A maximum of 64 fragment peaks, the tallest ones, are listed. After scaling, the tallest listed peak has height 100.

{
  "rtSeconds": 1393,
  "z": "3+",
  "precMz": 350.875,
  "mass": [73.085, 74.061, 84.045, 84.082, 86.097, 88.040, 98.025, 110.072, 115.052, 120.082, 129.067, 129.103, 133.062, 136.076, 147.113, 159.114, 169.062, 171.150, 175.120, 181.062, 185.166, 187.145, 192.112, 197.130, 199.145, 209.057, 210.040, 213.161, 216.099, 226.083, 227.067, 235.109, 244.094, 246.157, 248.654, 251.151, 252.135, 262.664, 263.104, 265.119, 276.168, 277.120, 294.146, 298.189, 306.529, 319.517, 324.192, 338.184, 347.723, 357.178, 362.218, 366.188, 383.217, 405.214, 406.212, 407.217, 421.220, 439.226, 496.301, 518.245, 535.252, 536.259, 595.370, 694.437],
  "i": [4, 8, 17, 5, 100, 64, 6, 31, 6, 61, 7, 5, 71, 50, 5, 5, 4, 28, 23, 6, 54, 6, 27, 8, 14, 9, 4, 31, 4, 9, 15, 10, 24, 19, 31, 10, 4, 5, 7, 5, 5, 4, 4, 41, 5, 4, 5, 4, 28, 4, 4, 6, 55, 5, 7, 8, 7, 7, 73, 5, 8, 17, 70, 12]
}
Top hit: DQLVVLHAR [99%]
PTMs: none; Share of listed intensity explained: 66%; Bonds covered: 7 of 8; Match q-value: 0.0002; Protein's organism: Equus caballus; Measured neutral mass: 1049.603 Da; Stretches of unproven order: D1-Q2
Peak annotations: immonium Q-NH3 84.045; immonium L/I 86.097; a1 88.040; immonium H 110.072; int VV-CO 171.150; y1 175.120; int LV-CO 185.166; y3++ 192.112; int VV 199.145; int LV 213.161; a2 216.099; b2-H2O 226.083; b2-NH3 227.067; b2 244.094; y2 246.157; y4++ 248.654; int LH 251.151; y5++ 298.189; y6++ 347.723; b3 357.178; y3-NH3 366.188; y3 383.217; y4 496.301; y5 595.370; y6 694.437

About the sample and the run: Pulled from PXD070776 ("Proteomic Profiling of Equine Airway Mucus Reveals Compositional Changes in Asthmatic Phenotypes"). The sample material stems from Equus caballus. Protein cleavage by trypsin. MS/MS on Q Exactive HF, fragmentation by HCD.